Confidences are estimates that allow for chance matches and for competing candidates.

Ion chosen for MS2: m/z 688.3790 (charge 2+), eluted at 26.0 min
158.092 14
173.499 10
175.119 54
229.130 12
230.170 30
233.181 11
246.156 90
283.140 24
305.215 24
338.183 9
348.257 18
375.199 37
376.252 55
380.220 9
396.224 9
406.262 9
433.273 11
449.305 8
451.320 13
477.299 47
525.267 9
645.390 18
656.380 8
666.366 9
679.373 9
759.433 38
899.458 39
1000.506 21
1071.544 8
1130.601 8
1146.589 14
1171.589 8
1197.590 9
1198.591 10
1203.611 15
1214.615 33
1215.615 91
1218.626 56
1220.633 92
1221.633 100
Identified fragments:
m/z 158.092: y1-NH3+
m/z 175.119: y1+
m/z 229.130: y2-NH3+
m/z 246.156: y2+
m/z 283.140: internal PAN
m/z 305.215: cleaved tag
m/z 348.257: a1+
m/z 375.199: y3+
m/z 376.252: b1+
m/z 396.224: internal PANL
m/z 449.305: a2+
m/z 477.299: b2+
m/z 525.267: internal PANLE
m/z 645.390: b4+
m/z 679.373: parent-H2O++
m/z 759.433: b5+
m/z 899.458: y8+
m/z 1000.506: y9+
m/z 1130.601: b8+
Candidate: [+304.2071]-ATPANLEEAR (almost certain, 99%)
Modifications: a TMTpro tag on the N-terminus | Molecular formula: C52[13C]7H99N15[15N]2O20 | Theoretical neutral mass: 1374.7428 Da | Error: +0.5 ppm | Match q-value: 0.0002 | From protein: Inter-alpha-trypsin inhibitor heavy chain H3 (Itih3, Q63416) | Species: Rattus norvegicus | Order taken from the database: P3-A4, L6-E7

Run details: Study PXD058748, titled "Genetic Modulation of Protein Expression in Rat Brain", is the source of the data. The sample analysed here came from Rattus norvegicus. Experimental condition: material: whole brain. The peptides result from digestion with trypsin. The instrument was Orbitrap Fusion, and the fragmentation method was HCD.